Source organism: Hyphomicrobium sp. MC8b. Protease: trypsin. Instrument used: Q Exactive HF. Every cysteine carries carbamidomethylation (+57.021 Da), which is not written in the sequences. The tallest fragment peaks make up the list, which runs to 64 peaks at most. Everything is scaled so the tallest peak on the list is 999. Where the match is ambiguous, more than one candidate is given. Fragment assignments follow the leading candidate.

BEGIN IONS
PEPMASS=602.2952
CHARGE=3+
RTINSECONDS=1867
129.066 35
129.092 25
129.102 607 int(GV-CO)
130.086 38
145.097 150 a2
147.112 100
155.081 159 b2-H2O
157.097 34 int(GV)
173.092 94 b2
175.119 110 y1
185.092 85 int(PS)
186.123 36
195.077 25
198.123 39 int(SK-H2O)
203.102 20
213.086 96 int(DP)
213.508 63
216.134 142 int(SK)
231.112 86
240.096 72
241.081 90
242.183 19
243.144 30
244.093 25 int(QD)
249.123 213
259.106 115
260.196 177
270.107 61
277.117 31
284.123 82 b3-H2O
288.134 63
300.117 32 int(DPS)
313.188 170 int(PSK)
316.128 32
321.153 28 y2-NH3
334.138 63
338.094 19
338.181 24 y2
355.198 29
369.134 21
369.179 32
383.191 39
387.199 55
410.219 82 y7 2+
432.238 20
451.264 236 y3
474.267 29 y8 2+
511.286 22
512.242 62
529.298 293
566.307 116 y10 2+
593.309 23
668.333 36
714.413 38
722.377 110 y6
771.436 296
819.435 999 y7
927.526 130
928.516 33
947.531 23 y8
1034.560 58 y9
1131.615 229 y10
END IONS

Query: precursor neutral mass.
The m/z less the proton mass (1.00728), all multiplied by 3, is 1803.864 Da.

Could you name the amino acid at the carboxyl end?
Arginine, i.e. R.

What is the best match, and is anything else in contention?
ATEEQDPSKPGVDIYR (secure)